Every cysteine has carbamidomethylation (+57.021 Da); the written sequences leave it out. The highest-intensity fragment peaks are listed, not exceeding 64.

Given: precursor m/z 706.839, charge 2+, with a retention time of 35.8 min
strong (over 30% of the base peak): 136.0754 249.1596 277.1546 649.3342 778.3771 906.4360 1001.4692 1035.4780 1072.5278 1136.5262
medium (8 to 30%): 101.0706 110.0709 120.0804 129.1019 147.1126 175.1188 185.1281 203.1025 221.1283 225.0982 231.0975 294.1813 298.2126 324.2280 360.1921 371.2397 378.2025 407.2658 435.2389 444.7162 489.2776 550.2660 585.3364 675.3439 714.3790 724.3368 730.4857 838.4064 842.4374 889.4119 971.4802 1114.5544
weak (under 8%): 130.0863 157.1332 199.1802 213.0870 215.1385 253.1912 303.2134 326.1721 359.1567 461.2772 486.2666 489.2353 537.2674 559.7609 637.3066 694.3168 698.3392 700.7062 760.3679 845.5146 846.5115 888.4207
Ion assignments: 249.1596 is a2, 136.0754 is immonium Y, 1136.5262 is y9, 1072.5278 is y9-CH4SO, 277.1546 is b2, 906.4360 is y7, 778.3771 is y6, 1035.4780 is y8, 649.3342 is y5, 550.2660 is y4, 714.3790 is y6-CH4SO, 971.4802 is y8-CH4SO, 842.4374 is y7-CH4SO, 889.4119 is y7-NH3, 231.0975 is internal TE, 435.2389 is y3, 360.1921 is b3-H2O, 175.1188 is y1, 378.2025 is b3, 444.7162 is y7-H2O²⁺, 585.3364 is y5-CH4SO, 203.1025 is internal TE-CO, 371.2397 is y3-CH4SO, 101.0706 is immonium Q, 888.4207 is y7-H2O, 359.1567 is internal TEQ, 489.2353 is b4-H2O, 215.1385 is internal LT, 760.3679 is y6-H2O, 559.7609 is y9-H2O²⁺, 486.2666 is y4-CH4SO, 213.0870 is internal TE-H2O
Potential peptides:
1. YLTEQEVDM[Oxidation]LR: very high
Calculated mass: 1411.6653 Da | Share of listed intensity explained: 67% | Backbone bonds with an ion: 8 of 10 | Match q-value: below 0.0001 | Observed mass: 1411.663 Da
Probably mixed in: HSVQNASYEQKDPLLIFK (3+), giving 147.1126 is y1, 225.0982 is b2, 294.1813 is y2, 407.2658 is y3, 637.3066 is b6, 724.3368 is b7, 730.4857 is y6, 845.5146 is y7

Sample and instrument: Sample organism: Prevotella intermedia ATCC 25611 = DSM 20706. Cleavage enzyme: trypsin. What were the spectra measured on? Orbitrap Fusion Lumos.